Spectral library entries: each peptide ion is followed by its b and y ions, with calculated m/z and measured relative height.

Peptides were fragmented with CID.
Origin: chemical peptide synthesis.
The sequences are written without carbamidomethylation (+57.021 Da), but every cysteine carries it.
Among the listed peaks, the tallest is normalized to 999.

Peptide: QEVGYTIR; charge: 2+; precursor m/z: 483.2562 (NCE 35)
175.119 50 y1
258.108 80 b2
276.661 70 y4^2
288.203 120 y2
354.706 290 y6^2
357.177 90 b3
389.251 999 y3
419.227 30 y7^2
552.314 130 y4
609.336 450 y5
708.404 200 y6

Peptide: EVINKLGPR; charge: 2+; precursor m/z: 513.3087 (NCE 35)
175.119 40 y1
229.118 140 b2
272.172 100 y2
285.690 20 y5^2
329.193 639 y3
342.202 140 b3
349.216 20 b6^2
377.727 20 b7^2
399.253 500 y7^2
442.277 579 y4
448.787 999 y8^2
456.245 160 b4
570.372 230 y5
584.340 50 b5
684.415 450 y6
697.424 150 b6
754.446 40 b7
797.499 330 y7
896.568 699 y8

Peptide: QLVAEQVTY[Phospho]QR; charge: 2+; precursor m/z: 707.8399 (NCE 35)
242.150 80 b2
303.178 230 y2
341.218 160 b3
373.665 30 y5^2
412.255 40 b4
437.695 20 y6^2
502.216 60 y7^2
537.734 450 y8^2
541.298 70 b5
546.207 519 y3
587.269 260 y9^2
643.811 300 y10^2
647.255 999 y4
669.357 120 b6
746.323 599 y5
768.425 160 b7
869.473 120 b8
874.382 220 y6
1003.424 250 y7
1074.462 480 y8
1112.502 40 b9
1173.530 200 y9
1240.561 110 b10
1286.614 20 y10

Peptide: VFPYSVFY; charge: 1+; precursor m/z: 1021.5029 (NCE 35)
329.150 20 y2
507.260 40 b4
594.292 150 b5
693.361 659 b6
775.366 999 y6
840.429 420 b7
922.435 20 y7

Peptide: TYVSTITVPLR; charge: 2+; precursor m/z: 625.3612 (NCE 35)
265.118 240 b2
364.187 180 b3
385.256 969 y3
451.219 60 b4
484.324 529 y4
493.306 80 y9^2
552.266 100 b5
574.837 10 y10^2
585.372 999 y5
665.350 320 b6
698.456 350 y6
766.398 190 b7
799.504 150 y7
865.467 250 b8
886.536 490 y8
985.604 420 y9

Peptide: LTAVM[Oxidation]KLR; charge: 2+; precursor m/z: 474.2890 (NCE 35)
175.119 182 y1
215.139 182 b2
282.170 45 y4^2
286.176 45 b3
288.203 182 y2
331.705 136 y5^2
367.223 999 y6^2
385.245 227 b4
416.298 227 y3
417.747 954 y7^2
563.333 545 y4
660.375 45 b6
662.402 409 y5
733.439 863 y6
773.459 227 b7
834.487 91 y7

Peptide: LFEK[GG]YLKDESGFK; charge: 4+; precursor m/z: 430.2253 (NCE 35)
147.113 10 y1
176.105 10 y3^2
219.621 30 y4^2
261.160 170 b2
294.181 30 y2
308.499 20 y8^3
316.674 160 b4^2
341.656 10 y6^2
351.203 150 y3
362.854 50 y9^3
384.541 190 b8^3
390.202 50 b3
398.205 90 b5^2
405.703 180 y7^2
438.235 60 y4
443.566 130 y10^3
454.747 40 b6^2
456.566 60 b10^3
462.245 460 y8^2
475.573 20 b11^3
486.581 440 y11^3
518.795 20 b7^2
535.603 999 y12^3
543.777 310 y9^2
567.277 20 y5
576.308 20 b8^2
632.340 30 b4
640.830 40 b9^2
664.846 20 y10^2
682.304 30 y6
684.346 20 b10^2
729.367 20 y11^2
795.404 10 b5
802.901 30 y12^2

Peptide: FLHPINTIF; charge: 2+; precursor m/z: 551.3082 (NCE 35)
166.086 330 y1
261.160 30 b2
279.170 150 y2
304.681 10 b5^2
380.218 40 y3
398.219 40 b3
412.227 20 b7^2
468.769 999 b8^2
477.774 200 y8^2
494.261 80 y4
495.271 80 b4
722.398 110 b6
823.446 220 b7
841.457 40 y7
936.530 969 b8
954.541 20 y8

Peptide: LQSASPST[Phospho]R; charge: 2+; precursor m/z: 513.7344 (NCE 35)
175.119 60 y1
242.150 420 b2
270.613 20 y4^2
314.129 10 y5^2
329.182 130 b3
356.133 10 y2
400.219 130 b4
443.165 40 y3
457.192 130 y8^2
487.251 160 b5
540.218 210 y4
584.304 60 b6
627.250 340 y5
671.336 50 b7
698.287 160 y6
785.319 999 y7
852.350 10 b8

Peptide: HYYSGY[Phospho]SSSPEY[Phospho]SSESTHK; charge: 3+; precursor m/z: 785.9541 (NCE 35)
284.172 10 y2
301.130 50 b2
385.219 10 y3
388.183 20 y7^2
426.142 40 b6^2
464.193 20 b3
472.251 60 y4
509.698 40 y8^2
551.225 20 b4
556.690 40 b9^2
574.219 20 y9^2
601.294 20 y5
605.216 80 b10^2
608.246 30 b5
622.745 999 y10^2
666.261 110 y11^2
669.737 20 b11^2
688.326 60 y6
709.777 20 y12^2
753.293 140 y13^2
775.358 130 y7
851.276 80 b6
874.808 10 y14^2
903.319 30 y15^2
938.308 90 b7
942.806 10 b15^2
946.835 90 y16^2
1018.388 80 y8
1025.340 50 b8
1028.366 240 y17^2
1105.375 50 b18^2
1109.898 70 y18^2
1112.372 170 b9
1244.483 110 y10
1331.515 10 y11
1338.467 30 b11
1418.547 10 y12